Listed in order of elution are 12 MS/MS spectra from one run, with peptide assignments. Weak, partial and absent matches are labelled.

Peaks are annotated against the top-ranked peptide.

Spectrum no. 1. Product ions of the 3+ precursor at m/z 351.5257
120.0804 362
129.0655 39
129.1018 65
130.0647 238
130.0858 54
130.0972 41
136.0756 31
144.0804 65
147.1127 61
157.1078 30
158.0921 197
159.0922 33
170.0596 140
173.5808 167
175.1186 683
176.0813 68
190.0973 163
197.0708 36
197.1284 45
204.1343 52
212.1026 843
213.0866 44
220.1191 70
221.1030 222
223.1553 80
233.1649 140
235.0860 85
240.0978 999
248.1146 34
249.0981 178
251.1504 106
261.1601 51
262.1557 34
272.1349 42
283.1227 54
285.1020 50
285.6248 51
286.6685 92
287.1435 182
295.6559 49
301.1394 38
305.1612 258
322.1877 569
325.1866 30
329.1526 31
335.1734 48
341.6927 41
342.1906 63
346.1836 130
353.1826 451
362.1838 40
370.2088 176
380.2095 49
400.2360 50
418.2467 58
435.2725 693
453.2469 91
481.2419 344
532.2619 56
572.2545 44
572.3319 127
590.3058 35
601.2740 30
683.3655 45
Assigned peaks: 175.1186: y1 +R; 322.1877: y2 +F; 435.2725: y3 +L; 572.3319: y4 +H; 286.6685: y4++; 240.0978: b2 +QE[-18.0106]; 353.1826: b3 +I; 481.2419: b4 +Q; 157.1078: y1-H2O; 158.0921: y1-NH3; 305.1612: y2-NH3; 418.2467: y3-NH3; 683.3655: y5-NH3; 335.1734: b3-H2O; 601.2740: b5-NH3; 301.1394: b5-NH3++; 212.1026: a2; 325.1866: a3; 453.2469: a4; 223.1553: internal HL-CO; 233.1649: internal LF-CO; 251.1504: internal HL; 261.1601: internal LF; 120.0804: imm(F)
Proposed peptide: QE[-18.0106]IQHLFR
Confidence: 0.85
Alternatives: other (confidence 0.15)
PTMs: dehydration on E2; Precursor mass error: -1.0 ppm; Share of listed intensity explained: 67%

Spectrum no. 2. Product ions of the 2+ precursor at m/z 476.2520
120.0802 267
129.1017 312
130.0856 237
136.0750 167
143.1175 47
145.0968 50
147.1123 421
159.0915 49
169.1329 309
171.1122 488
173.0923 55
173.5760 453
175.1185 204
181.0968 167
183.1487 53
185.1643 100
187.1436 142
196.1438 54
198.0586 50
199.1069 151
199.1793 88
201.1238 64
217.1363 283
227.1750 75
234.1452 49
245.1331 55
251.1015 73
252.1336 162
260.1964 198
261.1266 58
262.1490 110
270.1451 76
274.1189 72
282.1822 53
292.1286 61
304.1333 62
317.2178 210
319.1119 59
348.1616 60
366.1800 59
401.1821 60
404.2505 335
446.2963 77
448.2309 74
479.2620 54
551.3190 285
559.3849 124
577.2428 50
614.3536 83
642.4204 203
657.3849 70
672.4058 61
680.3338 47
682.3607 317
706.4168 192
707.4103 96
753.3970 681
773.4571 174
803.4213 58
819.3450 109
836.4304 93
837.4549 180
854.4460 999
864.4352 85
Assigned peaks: 147.1123: y1 +K; 260.1964: y2 +L; 317.2178: y3 +G; 404.2505: y4 +S; 551.3190: y5 +F; 682.3607: y6 +M; 753.3970: y7 +A; 854.4460: y8 +T; 199.1069: b2 +PT; 270.1451: b3 +A; 401.1821: b4 +M; 129.1017: y1-H2O; 130.0856: y1-NH3; 836.4304: y8-H2O; 181.0968: b2-H2O; 252.1336: b3-H2O; 171.1122: a2; 145.0968: internal TA-CO; 173.0923: internal TA; 274.1189: internal FSG-H2O; 292.1286: internal FSG; 304.1333: internal TAM; 120.0802: imm(F)
Proposed peptide: PTAMFSGLK
Confidence: 0.99
PTMs: none; Precursor mass error: -0.1 ppm; Share of listed intensity explained: 56%

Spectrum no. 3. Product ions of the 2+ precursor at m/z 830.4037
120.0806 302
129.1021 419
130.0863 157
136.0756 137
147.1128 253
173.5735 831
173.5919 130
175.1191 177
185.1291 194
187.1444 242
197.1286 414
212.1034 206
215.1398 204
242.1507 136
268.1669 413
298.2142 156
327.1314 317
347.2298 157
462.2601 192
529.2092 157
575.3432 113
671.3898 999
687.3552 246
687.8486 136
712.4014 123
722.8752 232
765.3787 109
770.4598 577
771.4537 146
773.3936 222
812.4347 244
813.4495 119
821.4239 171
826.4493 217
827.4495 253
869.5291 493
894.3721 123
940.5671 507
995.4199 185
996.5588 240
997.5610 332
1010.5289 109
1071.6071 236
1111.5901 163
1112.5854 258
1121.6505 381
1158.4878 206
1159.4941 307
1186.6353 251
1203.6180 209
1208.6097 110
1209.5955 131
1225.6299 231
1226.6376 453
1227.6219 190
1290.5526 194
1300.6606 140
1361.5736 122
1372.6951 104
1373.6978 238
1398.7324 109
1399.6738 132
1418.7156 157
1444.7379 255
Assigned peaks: 175.1191: y1 +R; 671.3898: y6; 770.4598: y7 +V; 869.5291: y8 +V; 940.5671: y9 +A; 1071.6071: y10 +M; 1186.6353: y11 +D; 327.1314: internal PND; 529.2092: internal PNDMA
Proposed peptide: IC[+45.9877]PNDMAVVPITANR
Confidence: 0.99
PTMs: methylthio (MMTS) blocking on C2; Precursor mass error: -0.8 ppm; Share of listed intensity explained: 24%

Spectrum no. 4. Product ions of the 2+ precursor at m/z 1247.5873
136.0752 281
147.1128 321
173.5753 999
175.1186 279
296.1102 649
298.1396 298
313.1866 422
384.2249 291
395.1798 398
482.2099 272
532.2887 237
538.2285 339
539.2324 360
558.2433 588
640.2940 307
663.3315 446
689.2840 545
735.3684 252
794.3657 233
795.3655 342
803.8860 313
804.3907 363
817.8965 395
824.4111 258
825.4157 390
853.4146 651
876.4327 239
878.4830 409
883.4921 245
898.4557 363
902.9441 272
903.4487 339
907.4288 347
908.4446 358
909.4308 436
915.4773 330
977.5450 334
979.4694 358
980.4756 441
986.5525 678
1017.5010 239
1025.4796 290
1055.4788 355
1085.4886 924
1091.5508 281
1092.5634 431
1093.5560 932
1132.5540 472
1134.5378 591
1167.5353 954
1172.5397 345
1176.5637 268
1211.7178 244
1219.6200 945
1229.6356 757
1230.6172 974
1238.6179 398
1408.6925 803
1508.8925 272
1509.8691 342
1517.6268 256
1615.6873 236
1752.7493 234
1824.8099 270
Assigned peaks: 147.1128: y1 +K; 296.1102: y2 +C[+45.9877]; 395.1798: y3 +V; 558.2433: y4 +Y; 689.2840: y5 +M; 1085.4886: y9; 1615.6873: y14; 1752.7493: y15 +H; 1055.4788: y18++ +PIF; 313.1866: b3 +VVN; 384.2249: b4 +A; 878.4830: b8; 1408.6925: b13; 817.8965: b15++ +PE; 853.4146: b16++ +A; 902.9441: b17++ +V; 298.1396: internal PEA; 136.0752: imm(Y); 903.4487: b17++ isotope
Proposed peptide: VVNAPIFHVNSDDPEAVMYVC[+45.9877]K as its M+1 isotope
Confidence: 0.99
PTMs: methylthio (MMTS) blocking on C21; Share of listed intensity explained: 31%

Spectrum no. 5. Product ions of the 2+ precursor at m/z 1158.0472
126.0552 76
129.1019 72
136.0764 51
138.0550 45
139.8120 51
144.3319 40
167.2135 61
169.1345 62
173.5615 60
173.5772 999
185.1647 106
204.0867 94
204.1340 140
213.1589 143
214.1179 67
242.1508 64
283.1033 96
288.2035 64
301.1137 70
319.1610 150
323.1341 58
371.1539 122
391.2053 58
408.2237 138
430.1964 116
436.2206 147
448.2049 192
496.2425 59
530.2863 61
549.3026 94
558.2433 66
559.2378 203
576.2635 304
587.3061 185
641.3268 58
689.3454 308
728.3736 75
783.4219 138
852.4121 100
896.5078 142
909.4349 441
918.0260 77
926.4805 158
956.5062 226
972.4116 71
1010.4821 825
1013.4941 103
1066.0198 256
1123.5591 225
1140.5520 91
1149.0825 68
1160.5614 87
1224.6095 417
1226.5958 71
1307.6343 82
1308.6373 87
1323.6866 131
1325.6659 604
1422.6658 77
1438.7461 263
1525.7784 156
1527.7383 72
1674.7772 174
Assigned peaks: 204.1340: y2 +GK; 319.1610: y3 +D; 448.2049: y4 +E; 576.2635: y5 +Q; 689.3454: y6 +L; 852.4121: y7 +Y; 909.4349: y8 +G; 1010.4821: y9 +T; 1123.5591: y10 +I; 1224.6095: y11 +T; 1325.6659: y12 +T; 1438.7461: y13 +L; 1525.7784: y14 +S; 1674.7772: y15 +C[+45.9877]; 213.1589: b2 +VL; 641.3268: b6; 129.1019: y1-H2O; 430.1964: y4-H2O; 559.2378: y5-NH3; 1308.6373: y12-NH3; 496.2425: b5-NH3; 185.1647: a2; 242.1508: internal LQ; 283.1033: internal ENG-H2O; 301.1137: internal ENG; 136.0764: imm(Y)
Proposed peptide: VLENGQC[+45.9877]SLTTITGYLQEDGK
Confidence: 0.99
PTMs: methylthio (MMTS) blocking on C7; Precursor mass error: -1.0 ppm; Share of listed intensity explained: 55%

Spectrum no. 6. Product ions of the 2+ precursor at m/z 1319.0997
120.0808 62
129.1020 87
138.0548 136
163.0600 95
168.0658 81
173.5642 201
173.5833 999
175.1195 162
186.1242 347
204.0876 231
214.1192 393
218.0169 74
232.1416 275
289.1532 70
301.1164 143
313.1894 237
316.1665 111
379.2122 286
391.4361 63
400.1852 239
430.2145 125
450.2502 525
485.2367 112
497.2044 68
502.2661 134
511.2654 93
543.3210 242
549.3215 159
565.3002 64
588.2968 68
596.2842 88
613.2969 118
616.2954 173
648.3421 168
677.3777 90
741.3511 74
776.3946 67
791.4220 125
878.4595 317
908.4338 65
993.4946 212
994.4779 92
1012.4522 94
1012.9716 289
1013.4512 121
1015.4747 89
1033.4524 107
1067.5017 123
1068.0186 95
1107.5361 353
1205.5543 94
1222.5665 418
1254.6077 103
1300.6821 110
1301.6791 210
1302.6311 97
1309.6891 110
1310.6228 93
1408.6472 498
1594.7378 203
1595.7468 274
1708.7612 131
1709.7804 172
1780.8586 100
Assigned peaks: 175.1195: y1 +R; 232.1416: y2 +G; 379.2122: y3 +F; 450.2502: y4 +A; 549.3215: y5 +V; 677.3777: y6 +Q; 791.4220: y7 +N; 878.4595: y8 +S; 993.4946: y9 +D; 1107.5361: y10 +N; 1222.5665: y11 +D; 1408.6472: y12 +W; 1594.7378: y13 +W; 1708.7612: y14 +N; 1012.4522: y17++ +PFA; 214.1192: b2 +NV; 313.1894: b3 +V; 485.2367: b5 +N[+0.9840]G; 613.2969: b6 +Q; 1067.5017: y18-H2O++; 596.2842: b6-NH3; 186.1242: a2; 301.1164: internal N[+0.9840]GQ; 316.1665: internal PFA; 400.1852: internal VN[+0.9840]GQ; 430.2145: internal GQPF; 616.2954: internal PFANW; 120.0808: imm(F); 1595.7468: y13 isotope
Proposed peptide: NVVN[+0.9840]GQPFANWWDNDSNQVAFGR as its M+1 isotope
Confidence: 0.90
PTMs: deamidation on N4; Share of listed intensity explained: 56%

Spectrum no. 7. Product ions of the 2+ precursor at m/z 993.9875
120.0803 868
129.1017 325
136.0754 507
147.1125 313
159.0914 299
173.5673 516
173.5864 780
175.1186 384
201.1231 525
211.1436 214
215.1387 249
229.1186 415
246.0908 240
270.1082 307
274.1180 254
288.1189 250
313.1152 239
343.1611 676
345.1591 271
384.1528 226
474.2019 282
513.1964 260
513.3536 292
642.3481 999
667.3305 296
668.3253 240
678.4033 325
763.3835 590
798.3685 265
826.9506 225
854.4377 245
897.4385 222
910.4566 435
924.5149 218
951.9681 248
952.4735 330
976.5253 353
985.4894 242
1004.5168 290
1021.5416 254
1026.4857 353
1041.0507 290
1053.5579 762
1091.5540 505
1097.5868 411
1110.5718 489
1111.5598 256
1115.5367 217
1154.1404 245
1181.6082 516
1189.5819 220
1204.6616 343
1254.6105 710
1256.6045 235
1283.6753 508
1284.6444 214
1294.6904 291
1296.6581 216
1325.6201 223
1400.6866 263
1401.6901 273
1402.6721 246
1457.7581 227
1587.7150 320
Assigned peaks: 147.1125: y1 +K; 763.3835: y7; 910.4566: y8 +F; 1110.5718: y10 +SL; 1181.6082: y11 +A; 1294.6904: y12 +L; 1457.7581: y13 +Y; 129.1017: y1-H2O; 313.1152: b3-NH3; 384.1528: b4-NH3; 513.1964: b5-NH3; 120.0803: imm(F); 136.0754: imm(Y)
Proposed peptide: QSNAEYLASLFPAC[+45.9877]TVVK
Confidence: 0.90
PTMs: methylthio (MMTS) blocking on C14; Precursor mass error: +0.7 ppm; Share of listed intensity explained: 23%

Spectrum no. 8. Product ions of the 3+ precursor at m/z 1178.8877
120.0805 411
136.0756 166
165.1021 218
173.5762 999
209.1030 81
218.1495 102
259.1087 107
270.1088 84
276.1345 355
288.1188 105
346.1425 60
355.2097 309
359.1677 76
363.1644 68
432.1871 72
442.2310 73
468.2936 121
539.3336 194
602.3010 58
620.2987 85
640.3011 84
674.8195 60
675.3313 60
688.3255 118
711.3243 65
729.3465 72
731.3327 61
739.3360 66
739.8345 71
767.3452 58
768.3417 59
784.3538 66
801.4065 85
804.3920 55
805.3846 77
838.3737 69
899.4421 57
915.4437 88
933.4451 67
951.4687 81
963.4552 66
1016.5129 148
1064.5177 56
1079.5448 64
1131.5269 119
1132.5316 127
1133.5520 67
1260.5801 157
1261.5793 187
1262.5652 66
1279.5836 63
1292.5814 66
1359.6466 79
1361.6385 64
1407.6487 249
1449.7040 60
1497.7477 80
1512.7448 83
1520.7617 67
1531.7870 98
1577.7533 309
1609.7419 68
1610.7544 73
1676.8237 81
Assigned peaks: 963.4552: y8; 346.1425: b3 +DVM; 838.3737: b7; 951.4687: b8 +L; 1079.5448: b9 +Q; 933.4451: b8-H2O; 784.3538: b13-H2O++
Proposed peptide: DVMQNHLLQMLC[+45.9877]LVAMEKPATTGSDDVRDEK as its M+1 isotope
Confidence: 0.45
Alternatives: DVMQNHLLQ[+0.9840]MLC[+45.9877]LVAMEKPATTGSDDVRDEK (confidence 0.05); other (confidence 0.50)
Deamidation and a 13C precursor both add about 1 Da.

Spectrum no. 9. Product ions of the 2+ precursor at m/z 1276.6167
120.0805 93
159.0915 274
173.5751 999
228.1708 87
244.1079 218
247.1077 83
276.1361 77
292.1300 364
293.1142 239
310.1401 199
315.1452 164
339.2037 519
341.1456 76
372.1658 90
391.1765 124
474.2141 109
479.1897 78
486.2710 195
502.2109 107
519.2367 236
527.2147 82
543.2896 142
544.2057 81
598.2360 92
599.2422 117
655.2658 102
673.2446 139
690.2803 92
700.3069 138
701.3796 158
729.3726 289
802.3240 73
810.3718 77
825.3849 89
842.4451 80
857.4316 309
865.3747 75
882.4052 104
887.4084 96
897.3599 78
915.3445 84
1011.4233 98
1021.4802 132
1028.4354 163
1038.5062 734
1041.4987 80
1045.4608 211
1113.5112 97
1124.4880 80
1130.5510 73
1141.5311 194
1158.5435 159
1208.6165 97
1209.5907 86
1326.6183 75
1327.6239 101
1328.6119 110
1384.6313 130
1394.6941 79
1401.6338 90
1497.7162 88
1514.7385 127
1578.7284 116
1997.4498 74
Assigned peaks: 310.1401: y2 +QY; 700.3069: y5 +FGW; 1038.5062: y8 +PLQ; 1208.6165: y10 +GL; 1394.6941: y11 +W; 690.2803: b6; 1045.4608: b9 +QNL; 1158.5435: b10 +L; 1401.6338: b12 +WG; 1514.7385: b13 +L; 292.1300: y2-H2O; 293.1142: y2-NH3; 479.1897: y3-NH3; 1021.4802: y8-NH3; 544.2057: b5-NH3; 673.2446: b6-NH3; 915.3445: b8-NH3; 1028.4354: b9-NH3; 1141.5311: b10-NH3; 1326.6183: b11-H2O; 1384.6313: b12-NH3; 1497.7162: b13-NH3; 1130.5510: a10; 339.2037: internal PLQ; 341.1456: internal PEN; 372.1658: internal GWQ; 391.1765: internal FGW; 486.2710: internal PLQF; 519.2367: internal QFGW; 543.2896: internal PLQFG; 729.3726: internal PLQFGW; 120.0805: imm(F); 159.0915: imm(W); 1327.6239: b11-H2O isotope
Proposed peptide: YGPENEQNLLWGLPLQFGWQY
Confidence: 0.90
PTMs: none; Precursor mass error: +0.6 ppm; Share of listed intensity explained: 59%

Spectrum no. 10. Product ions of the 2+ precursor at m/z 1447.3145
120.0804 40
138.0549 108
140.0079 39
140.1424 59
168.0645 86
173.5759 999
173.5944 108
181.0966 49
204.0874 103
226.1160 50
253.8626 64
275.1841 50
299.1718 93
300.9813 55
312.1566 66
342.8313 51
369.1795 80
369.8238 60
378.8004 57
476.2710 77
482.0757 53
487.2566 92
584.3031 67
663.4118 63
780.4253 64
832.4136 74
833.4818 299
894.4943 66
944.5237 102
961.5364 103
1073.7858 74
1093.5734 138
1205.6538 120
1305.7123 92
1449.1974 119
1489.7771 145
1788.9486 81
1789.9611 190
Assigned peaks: 476.2710: y4; 833.4818: y7 +PFL; 961.5364: y8 +Q; 1205.6538: y10 +IM; 894.4943: y16++; 299.1718: b4; 780.4253: b9; 944.5237: y8-NH3; 312.1566: internal PVD; 369.1795: internal GPVD; 487.2566: internal PFLE; 120.0804: imm(F)
Proposed peptide: ALGGIGPVDLLVNNAALVIMQPFLEVTK as its M+1 isotope
Confidence: 0.50
Alternatives: ALGGIGPVDLLVNN[+0.9840]AALVIMQPFLEVTK (confidence 0.15); ALGGIGPVDLLVN[+0.9840]NAALVIMQPFLEVTK (confidence 0.15); other (confidence 0.20)

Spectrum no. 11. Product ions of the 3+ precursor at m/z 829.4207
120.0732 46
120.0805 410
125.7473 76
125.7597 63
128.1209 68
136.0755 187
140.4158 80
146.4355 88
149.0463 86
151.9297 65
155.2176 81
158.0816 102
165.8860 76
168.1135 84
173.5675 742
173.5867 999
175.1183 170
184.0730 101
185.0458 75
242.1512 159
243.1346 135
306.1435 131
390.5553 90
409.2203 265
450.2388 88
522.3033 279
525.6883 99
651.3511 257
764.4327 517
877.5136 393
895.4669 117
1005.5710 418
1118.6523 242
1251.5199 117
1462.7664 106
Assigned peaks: 175.1183: y1 +R; 409.2203: y3 +YA; 522.3033: y4 +L; 651.3511: y5 +E; 764.4327: y6 +L; 877.5136: y7 +I; 1005.5710: y8 +Q; 1118.6523: y9 +L; 306.1435: b3 +SAF; 1251.5199: b12-H2O; 242.1512: internal LQ; 243.1346: internal LE; 120.0805: imm(F); 136.0755: imm(Y)
Proposed peptide: SAFATFEEAADEVLQILELYAR
Confidence: 0.90
PTMs: none; Precursor mass error: +1.0 ppm; Share of listed intensity explained: 52%

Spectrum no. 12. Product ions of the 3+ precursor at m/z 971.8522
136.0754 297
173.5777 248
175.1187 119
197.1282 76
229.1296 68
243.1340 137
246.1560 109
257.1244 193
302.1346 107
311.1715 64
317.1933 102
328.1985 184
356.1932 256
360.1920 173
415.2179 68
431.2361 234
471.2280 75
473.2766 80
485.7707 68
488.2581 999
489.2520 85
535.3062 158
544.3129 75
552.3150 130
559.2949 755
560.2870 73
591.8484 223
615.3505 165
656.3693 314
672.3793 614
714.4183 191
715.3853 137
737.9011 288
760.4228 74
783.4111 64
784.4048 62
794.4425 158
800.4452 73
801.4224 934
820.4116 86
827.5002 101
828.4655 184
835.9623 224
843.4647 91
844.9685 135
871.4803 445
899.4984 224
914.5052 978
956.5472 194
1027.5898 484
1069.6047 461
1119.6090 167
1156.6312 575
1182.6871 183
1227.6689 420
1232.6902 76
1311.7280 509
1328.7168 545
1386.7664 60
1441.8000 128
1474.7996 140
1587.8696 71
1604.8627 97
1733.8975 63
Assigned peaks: 175.1187: y1 +R; 615.3505: y10++; 715.3853: y12++ +AE; 672.3793: b6; 1119.6090: b11; 1232.6902: b12 +I; 136.0754: imm(Y)
Proposed peptide: ANIIYPGHGPVIHN[+0.9840]AEAKILEYISHR
Confidence: 0.15
Alternatives: YALDNLPELTKLEATNNPKLSYIHR (confidence 0.10); other (confidence 0.75)

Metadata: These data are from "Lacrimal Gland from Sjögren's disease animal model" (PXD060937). Sample organism: Mus musculus. Cleaved with trypsin. Instrument: Orbitrap Fusion ETD, HCD.